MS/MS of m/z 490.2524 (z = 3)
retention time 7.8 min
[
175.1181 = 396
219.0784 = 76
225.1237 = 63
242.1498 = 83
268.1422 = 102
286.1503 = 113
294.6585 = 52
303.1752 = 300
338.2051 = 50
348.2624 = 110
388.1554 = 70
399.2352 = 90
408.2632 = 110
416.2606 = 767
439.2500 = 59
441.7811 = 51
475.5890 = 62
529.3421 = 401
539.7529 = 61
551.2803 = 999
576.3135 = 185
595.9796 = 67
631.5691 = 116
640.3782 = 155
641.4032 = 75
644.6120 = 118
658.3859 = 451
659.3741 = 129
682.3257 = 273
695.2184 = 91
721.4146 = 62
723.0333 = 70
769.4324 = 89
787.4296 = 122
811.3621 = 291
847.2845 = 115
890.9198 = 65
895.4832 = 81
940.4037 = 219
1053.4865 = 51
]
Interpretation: [+304.2071]-MDMEEIIQR
ID confidence: almost certain, 99%
Mods: a TMTpro tag on the N-terminus
Formula: C55[13C]7H106N14[15N]2O20S2
Theoretical neutral mass: 1467.7386 Da
Mass error: -2.2 ppm
Matched intensity: 70%
Bond coverage: 7 of 8
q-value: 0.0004
Organism: Homo sapiens
Stretches of unproven order: M1-D2
Peak labels:
[
175.1181 = 396 (y1)
219.0784 = 76 (unknown)
225.1237 = 63 (unknown)
242.1498 = 83 (internal IQ)
268.1422 = 102 (unknown)
286.1503 = 113 (y2-17)
294.6585 = 52 (unknown)
303.1752 = 300 (y2)
338.2051 = 50 (unknown)
348.2624 = 110 (unknown)
388.1554 = 70 (unknown)
399.2352 = 90 (y3-17)
408.2632 = 110 (a1)
416.2606 = 767 (y3)
439.2500 = 59 (unknown)
441.7811 = 51 (unknown)
475.5890 = 62 (unknown)
529.3421 = 401 (y4)
539.7529 = 61 (unknown)
551.2803 = 999 (b2)
576.3135 = 185 (unknown)
595.9796 = 67 (unknown)
631.5691 = 116 (unknown)
640.3782 = 155 (y5-18)
641.4032 = 75 (unknown)
644.6120 = 118 (unknown)
658.3859 = 451 (y5)
659.3741 = 129 (unknown)
682.3257 = 273 (b3)
695.2184 = 91 (unknown)
721.4146 = 62 (unknown)
723.0333 = 70 (unknown)
769.4324 = 89 (unknown)
787.4296 = 122 (y6)
811.3621 = 291 (b4)
847.2845 = 115 (unknown)
890.9198 = 65 (unknown)
895.4832 = 81 (unknown)
940.4037 = 219 (b5)
1053.4865 = 51 (b6)
]

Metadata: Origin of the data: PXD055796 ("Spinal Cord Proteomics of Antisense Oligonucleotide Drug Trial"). Sample source (organism): Homo sapiens. The sample: run type: fraction series; material: spinal cord tissue; extract: high-pH reversed-phase peptide fraction; fraction: 57. The proteins underwent trypsin digestion. MS/MS on Orbitrap Astral, fragmentation by HCD.